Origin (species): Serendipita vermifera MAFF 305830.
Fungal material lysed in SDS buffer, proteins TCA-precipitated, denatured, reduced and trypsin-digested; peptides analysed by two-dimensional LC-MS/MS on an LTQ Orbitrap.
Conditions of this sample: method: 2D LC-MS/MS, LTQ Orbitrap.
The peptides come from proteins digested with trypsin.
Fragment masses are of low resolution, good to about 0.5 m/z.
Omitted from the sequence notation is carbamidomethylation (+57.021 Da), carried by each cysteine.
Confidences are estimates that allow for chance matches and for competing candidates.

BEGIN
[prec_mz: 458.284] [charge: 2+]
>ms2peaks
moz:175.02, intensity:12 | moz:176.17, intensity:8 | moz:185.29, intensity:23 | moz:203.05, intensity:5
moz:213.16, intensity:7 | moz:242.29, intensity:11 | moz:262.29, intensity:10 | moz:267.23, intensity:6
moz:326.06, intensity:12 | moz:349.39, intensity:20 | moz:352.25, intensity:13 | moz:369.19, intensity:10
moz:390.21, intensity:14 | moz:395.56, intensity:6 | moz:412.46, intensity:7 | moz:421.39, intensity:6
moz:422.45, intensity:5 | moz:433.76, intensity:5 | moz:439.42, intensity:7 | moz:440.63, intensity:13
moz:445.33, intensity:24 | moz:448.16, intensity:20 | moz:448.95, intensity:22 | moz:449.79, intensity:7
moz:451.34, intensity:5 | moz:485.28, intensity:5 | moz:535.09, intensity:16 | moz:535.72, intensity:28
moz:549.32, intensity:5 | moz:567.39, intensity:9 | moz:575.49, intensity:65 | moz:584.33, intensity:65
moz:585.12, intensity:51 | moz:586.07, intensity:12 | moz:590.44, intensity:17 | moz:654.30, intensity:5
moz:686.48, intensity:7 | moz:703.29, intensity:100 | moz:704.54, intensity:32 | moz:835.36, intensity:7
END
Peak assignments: y1+ 175.02; a2+ 185.29; b2+ 213.16; y2+ 262.29; b3+ 326.06; y3+ 349.39; y6++ 352.25; y4-NH3+ 445.33; b5-H2O+ 549.32; b5+ 567.39; y5+ 590.44; b6+ 654.30; y6-NH3+ 686.48; y6+ 703.29
First choice: IVLQLSSR
Reliability: high
PTMs: none
Molecular formula: C40H74N12O12
Calculated mass: 914.5549 Da
Bonds covered: 5 of 7
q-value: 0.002
Observed mass: 914.553 Da